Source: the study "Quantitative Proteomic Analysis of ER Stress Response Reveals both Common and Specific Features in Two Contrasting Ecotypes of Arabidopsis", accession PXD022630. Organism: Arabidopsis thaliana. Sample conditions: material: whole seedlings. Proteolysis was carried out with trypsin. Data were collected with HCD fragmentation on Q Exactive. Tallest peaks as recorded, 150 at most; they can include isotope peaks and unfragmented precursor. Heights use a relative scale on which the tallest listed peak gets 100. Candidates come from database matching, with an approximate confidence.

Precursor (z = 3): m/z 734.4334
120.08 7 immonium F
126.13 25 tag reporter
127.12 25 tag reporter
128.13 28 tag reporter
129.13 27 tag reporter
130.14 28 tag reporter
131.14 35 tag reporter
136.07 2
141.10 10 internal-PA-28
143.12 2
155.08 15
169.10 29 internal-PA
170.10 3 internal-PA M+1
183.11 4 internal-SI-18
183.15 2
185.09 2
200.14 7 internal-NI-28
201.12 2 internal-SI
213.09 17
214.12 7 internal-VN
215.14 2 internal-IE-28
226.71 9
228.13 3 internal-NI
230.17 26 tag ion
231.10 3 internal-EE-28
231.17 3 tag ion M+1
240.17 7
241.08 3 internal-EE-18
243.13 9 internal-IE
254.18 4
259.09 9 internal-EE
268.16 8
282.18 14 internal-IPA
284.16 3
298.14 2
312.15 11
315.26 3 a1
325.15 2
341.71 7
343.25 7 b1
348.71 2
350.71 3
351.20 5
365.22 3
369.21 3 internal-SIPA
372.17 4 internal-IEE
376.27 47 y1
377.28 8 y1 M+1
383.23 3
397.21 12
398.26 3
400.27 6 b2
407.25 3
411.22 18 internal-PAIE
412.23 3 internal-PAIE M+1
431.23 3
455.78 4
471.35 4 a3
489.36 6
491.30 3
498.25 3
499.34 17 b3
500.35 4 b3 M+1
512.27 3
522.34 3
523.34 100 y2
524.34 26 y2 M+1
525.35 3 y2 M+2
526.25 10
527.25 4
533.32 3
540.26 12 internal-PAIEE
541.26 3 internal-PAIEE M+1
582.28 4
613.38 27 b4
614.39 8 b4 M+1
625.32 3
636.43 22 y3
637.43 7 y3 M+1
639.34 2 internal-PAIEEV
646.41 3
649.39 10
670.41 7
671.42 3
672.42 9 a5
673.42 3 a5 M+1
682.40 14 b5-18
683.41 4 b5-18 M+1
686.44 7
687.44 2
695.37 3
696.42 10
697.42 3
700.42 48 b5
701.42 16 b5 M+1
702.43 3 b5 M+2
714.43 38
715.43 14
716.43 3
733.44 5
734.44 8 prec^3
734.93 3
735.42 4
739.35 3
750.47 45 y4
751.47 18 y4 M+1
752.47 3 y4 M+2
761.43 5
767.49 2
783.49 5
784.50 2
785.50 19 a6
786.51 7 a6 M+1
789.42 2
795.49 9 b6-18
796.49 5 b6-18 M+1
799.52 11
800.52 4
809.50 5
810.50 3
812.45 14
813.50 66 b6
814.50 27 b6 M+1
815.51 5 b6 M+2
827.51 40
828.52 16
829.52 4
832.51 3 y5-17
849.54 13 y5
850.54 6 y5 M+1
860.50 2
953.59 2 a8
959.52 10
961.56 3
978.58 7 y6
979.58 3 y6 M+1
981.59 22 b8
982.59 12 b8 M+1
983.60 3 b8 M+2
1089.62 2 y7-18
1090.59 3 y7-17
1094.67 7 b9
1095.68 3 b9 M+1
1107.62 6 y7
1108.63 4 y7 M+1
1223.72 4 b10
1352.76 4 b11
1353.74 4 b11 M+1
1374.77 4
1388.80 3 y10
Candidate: [+229.1629]-IGVNSIPAIEEVNIFK[+229.1629], 0.99
PTMs: a TMT 6/10/11-plex tag on the N-terminus and a TMT 6/10/11-plex tag on K16
Elemental formula: C96[13C]8H171N21[15N]2O28
Calculated mass: 2200.2873 Da
Mass error: -4.1 ppm
Intensity explained: 71%
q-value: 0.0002